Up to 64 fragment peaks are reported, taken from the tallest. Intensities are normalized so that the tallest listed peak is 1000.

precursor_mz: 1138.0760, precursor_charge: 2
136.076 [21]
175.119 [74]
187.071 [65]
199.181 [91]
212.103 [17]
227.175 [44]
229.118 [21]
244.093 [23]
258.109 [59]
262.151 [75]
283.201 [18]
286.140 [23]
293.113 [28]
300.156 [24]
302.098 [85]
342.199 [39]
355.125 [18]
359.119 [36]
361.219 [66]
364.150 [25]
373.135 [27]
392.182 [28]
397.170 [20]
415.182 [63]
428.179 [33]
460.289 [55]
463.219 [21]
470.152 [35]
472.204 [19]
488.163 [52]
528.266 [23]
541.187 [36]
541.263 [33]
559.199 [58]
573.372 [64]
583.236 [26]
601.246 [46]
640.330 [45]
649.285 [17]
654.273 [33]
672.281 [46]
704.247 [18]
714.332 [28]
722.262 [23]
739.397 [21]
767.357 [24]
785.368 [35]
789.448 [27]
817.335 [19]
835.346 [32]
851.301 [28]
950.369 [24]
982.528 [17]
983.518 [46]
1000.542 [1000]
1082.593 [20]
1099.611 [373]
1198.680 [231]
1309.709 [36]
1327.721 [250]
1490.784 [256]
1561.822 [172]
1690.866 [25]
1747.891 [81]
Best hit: IIDGEGEAYEVVPNSEIVVSR
Confidence: firm
Chemical formula: C99H159N25O36 | Mass error: -0.2 ppm | Matched intensity: 86% | Bonds covered: 16 of 20
Ion assignments: {"imm(Y)": 136.076, "y1": 175.119, "internal GE": 187.071, "a2": 199.181, "internal PN": 212.103, "b2": 227.175, "internal ID": 229.118, "internal GEG": 244.093, "internal GEA": 258.109, "y2": 262.151, "internal IDG": 286.140, "internal YE": 293.113, "internal DGE": 302.098, "b3": 342.199, "internal DGEG": 359.119, "y3": 361.219, "internal EAY": 364.150, "internal GEGE": 373.135, "internal YEV": 392.182, "internal IDGE": 415.182, "internal PNSE": 428.179, "y4": 460.289, "internal AYEV": 463.219, "b5": 528.266, "internal PNSEI": 541.263, "y5": 573.372, "internal PNSEIV": 640.330, "b7": 714.332, "b8-H2O": 767.357, "b8": 785.368, "y7": 789.448, "y9-H2O": 982.528, "y9-NH3": 983.518, "y9": 1000.542, "y10-NH3": 1082.593, "y10": 1099.611, "y11": 1198.680, "y12-H2O": 1309.709, "y12": 1327.721, "y13": 1490.784, "y14": 1561.822, "y15": 1690.866, "y16": 1747.891}

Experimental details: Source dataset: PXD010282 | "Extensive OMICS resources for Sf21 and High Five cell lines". Organisms in this study: Spodoptera frugiperda and Trichoplusia ni. Recorded for this sample: strain: Sf21; material: cells; extract: tryptic peptides, high pH reversed-phase prefractionated; method: MaxQuant Andromeda peak list, HCD FTMS. Protease used: trypsin. Processing: isotope clusters collapsed and converted to charge 1; other peaks left as measured.